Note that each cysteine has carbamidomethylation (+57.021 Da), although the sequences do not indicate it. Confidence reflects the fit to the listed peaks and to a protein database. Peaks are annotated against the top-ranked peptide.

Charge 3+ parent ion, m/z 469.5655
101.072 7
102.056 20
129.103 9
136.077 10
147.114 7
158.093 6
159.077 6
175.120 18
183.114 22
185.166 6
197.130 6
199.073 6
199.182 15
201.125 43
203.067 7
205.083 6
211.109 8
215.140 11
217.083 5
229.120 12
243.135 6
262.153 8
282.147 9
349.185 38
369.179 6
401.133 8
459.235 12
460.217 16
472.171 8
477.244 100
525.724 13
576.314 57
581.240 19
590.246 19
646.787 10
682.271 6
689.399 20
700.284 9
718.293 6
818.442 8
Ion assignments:
477.244,y4
576.314,y5
201.125,a2
349.185,y3
689.399,y6
102.056,a1
175.120,y1
460.217,y4-17
459.235,y4-18
229.120,b2
215.140,internal EL-28
282.147,b3-18
700.284,b7-18
262.153,y2
211.109,b2-18
818.442,y7
101.072,imm. Q
203.067,internal SN(+0.98)
243.135,internal EL
159.077,internal AS
199.073,internal SE-18
718.293,b7
369.179,b4-18
158.093,y1-17
217.083,internal SE
Interpretation: EVASN(+0.98)SELVQSSR (confident)
Mods: deamidation on N5; Formula: C56H95N17O25; Mass error: +4.4 ppm; Share of listed intensity explained: 73%; Source protein: Keratin, type I cytoskeletal 16 (KRT16, P08779); Protein positions: 318-330; Precursor neutral mass: 1405.675 Da

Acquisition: The sample is from Homo sapiens. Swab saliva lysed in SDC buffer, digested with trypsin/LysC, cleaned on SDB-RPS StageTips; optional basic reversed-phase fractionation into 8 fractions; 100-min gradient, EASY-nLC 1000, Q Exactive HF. Experimental condition: material: saliva; clinical group: healthy; fraction: 7. Protease used: trypsin. Ion dissociation was performed by HCD.